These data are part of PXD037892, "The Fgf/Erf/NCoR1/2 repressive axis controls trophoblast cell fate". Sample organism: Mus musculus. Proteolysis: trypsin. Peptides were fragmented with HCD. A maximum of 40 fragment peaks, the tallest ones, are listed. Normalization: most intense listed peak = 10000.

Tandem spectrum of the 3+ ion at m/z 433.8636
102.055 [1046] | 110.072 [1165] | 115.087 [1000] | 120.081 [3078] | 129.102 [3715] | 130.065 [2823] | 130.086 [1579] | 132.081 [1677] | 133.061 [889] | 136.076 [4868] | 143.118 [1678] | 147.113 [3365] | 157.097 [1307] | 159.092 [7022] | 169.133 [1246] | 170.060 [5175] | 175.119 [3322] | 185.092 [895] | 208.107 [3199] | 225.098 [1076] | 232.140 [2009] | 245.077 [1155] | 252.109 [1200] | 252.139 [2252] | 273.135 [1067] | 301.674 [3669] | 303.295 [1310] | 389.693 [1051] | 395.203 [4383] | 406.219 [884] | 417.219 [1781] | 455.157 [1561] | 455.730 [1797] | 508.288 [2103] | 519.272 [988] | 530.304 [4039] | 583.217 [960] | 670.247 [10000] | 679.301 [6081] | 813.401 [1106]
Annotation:
  136.08 imm(Y)
  175.12 y1
  406.22 a3
  455.16 y3
  583.22 y4
  670.25 y5
Candidates:
* YRNPVSQC[+45.9877]MR, 0.90
Molecular formula: C52H86N18O15S3
Precursor error: +0.6 ppm
Backbone bonds with an ion: 4 of 9
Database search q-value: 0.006
Neutral mass: 1298.569 Da
Residues the ladder does not order: Y1-V5, C8-M9